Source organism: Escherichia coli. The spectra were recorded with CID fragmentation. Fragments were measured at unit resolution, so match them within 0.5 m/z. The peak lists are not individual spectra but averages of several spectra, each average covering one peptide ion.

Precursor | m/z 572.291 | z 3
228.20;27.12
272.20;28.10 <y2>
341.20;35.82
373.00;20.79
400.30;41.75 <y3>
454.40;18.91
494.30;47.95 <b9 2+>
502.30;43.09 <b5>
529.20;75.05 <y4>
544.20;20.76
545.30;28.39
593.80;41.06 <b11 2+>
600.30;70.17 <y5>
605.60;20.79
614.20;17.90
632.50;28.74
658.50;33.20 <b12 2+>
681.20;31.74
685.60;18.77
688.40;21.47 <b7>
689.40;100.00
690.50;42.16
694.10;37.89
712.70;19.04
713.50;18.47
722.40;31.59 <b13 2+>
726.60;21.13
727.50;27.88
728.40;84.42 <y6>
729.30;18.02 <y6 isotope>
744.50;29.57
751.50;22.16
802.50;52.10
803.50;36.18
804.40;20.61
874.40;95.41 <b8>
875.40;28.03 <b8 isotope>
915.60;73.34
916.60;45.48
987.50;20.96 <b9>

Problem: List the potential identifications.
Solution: AM(ox)IAVDAWLQAEQPR
How sure: 0.99